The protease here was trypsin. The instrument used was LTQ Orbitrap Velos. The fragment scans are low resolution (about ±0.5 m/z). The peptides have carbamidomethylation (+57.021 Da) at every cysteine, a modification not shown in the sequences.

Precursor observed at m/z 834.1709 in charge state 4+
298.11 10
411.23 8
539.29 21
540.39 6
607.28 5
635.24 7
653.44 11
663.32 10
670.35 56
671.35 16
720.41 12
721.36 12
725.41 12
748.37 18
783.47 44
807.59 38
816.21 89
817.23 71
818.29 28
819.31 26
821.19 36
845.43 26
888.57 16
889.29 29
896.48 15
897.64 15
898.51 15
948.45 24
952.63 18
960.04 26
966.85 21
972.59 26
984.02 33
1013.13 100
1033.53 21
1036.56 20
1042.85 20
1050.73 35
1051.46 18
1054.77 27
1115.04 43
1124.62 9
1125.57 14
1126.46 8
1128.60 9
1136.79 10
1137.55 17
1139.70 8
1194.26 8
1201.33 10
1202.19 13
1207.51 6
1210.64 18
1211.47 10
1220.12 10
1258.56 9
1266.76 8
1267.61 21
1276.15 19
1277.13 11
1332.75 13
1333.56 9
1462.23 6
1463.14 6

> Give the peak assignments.
y2 +LR(+10) at 298.11, y3 +L at 411.23, y4 +Q at 539.29, y5 +M at 670.35, y6 +I at 783.47, y7 +L at 896.48, y16 2+ at 972.59, y19 2+ +DTL at 1137.55, y21 2+ +EL at 1258.56, y27 3+ at 1054.77, b6 at 635.24, b7 +I at 748.37, b9 +AE at 948.45, b20 2+ at 1125.57, b23 2+ +STL at 1276.15, b24 2+ +I at 1332.75, b26 2+ +MQ at 1462.23, b22-H2O 2+ at 1210.64, a6 at 607.28, a10 at 1033.53, y4 isotope at 540.39, y5 isotope at 671.35

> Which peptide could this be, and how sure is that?
TAFDEAIAELDTLNEDSYK(+8)DSTLIMQLLR(+10)
Chance of being right: 99%

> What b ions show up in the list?
b6, b7, b9, b20, b23, b24 and b26.

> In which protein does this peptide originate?
14-3-3 protein theta (YWHAQ, P27348), residues 194 to 222.